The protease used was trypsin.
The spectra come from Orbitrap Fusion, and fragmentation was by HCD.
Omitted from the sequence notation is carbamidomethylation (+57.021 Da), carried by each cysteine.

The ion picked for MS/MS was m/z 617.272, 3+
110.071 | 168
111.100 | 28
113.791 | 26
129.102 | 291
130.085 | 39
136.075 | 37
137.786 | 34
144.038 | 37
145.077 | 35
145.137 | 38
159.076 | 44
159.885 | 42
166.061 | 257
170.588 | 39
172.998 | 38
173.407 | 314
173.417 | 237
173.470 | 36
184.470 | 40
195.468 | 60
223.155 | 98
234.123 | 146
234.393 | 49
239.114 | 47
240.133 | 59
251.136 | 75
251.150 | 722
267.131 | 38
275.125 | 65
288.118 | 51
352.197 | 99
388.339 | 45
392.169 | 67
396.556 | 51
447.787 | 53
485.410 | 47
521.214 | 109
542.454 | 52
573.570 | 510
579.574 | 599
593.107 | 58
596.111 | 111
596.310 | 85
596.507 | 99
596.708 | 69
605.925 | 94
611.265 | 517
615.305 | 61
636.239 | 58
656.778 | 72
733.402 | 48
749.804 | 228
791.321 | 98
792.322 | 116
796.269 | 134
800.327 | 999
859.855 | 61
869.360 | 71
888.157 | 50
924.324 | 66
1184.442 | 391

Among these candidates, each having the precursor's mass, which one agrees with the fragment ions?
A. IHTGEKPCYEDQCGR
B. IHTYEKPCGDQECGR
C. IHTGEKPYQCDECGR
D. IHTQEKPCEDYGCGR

Candidate C. Matched b and y fragment ions: 7 for A, 6 for B, 11 for C and 5 for D.

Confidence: 0.99
Labelled peaks: 110.071 = imm H; 136.075 = imm Y; 159.076 = internal-TG; 223.155 = a2; 239.114 = internal-HT; 251.150 = b2; 288.118 = internal-TGE; 352.197 = b3; 392.169 = y3; 521.214 = y4; 579.574 = y14+++; 611.265 = p-H2O+++; 636.239 = y5; 656.778 = y10++; 749.804 = y12++; 791.321 = y13-H2O++; 796.269 = y6; 800.327 = y13++; 859.855 = y14-H2O++; 924.324 = y7; 1184.442 = y9